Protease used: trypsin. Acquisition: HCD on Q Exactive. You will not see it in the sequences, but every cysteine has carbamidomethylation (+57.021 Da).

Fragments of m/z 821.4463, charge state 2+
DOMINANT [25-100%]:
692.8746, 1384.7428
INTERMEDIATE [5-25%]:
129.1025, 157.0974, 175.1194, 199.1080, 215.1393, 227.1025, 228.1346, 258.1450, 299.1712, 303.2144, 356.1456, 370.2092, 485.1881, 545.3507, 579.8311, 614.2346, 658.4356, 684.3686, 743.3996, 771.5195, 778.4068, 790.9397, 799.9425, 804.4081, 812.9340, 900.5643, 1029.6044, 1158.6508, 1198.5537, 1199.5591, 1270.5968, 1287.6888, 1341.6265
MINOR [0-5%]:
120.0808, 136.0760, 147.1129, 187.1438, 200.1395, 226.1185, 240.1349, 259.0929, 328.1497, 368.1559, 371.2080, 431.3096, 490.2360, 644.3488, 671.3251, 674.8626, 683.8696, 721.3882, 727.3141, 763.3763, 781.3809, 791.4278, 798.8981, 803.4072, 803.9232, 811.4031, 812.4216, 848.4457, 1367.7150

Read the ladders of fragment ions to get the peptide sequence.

The precursor, m/z 821.4463 with charge state 2+, has neutral mass 1640.878 Da.

y ladder, starting at 19.018 for water plus a proton, read from the C-terminus:
y1 175.1194: +156.1016 = R
y2 303.2144: +128.0950 = K
y3 431.3096: +128.0952 = K
y4 545.3507: +114.0411 = N
y5 658.4356: +113.0849 = L/I
y6 771.5195: +113.0839 = L/I
y7 900.5643: +129.0448 = E
y8 1029.6044: +129.0401 = E
y9 1158.6508: +129.0464 = E
y10 1287.6888: +129.0380 = E
y11 1384.7428: +97.0540 = P
Taking the last y ion from MH+ leaves 257.14 = possibly E + K, or R + T (order not shown)

b ladder from the N-terminus, baseline proton = 1.007:
b ion 157.0974: +156.0901 = possibly R, or G + V (order not shown)
b ion 258.1450: +101.0476 = T

Partial sequence: <156.0901>TPEEEELLNKKR. L stands for leucine or isoleucine, which have the same mass.

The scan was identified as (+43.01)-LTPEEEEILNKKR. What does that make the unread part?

156.0901: (+43.01)-L, 156.090 by calculation
The peptide's calculated mass is 1640.873 Da.

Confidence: 85%
Matched peaks: a1+ = 129.1025, b1+ = 157.0974, y1+ = 175.1194, internal TP = 199.1080, internal LN-CO = 200.1395, internal PE = 227.1025, internal LN = 228.1346, b2-H2O+ = 240.1349, b2+ = 258.1450, internal EE = 259.0929, y2+ = 303.2144, internal TPE = 328.1497, internal PEE = 356.1456, y3+ = 431.3096, internal PEEE = 485.1881, y4+ = 545.3507, y9++ = 579.8311, internal PEEEE = 614.2346, y10++ = 644.3488, y5+ = 658.4356, y11-H2O++ = 683.8696, y11-NH3++ = 684.3686, y11++ = 692.8746, internal PEEEEI = 727.3141, y12++ = 743.3996, y6+ = 771.5195, parent-NH3++ = 812.9340, y7+ = 900.5643, y8+ = 1029.6044, y9+ = 1158.6508, y10+ = 1287.6888, y11-NH3+ = 1367.7150, y11+ = 1384.7428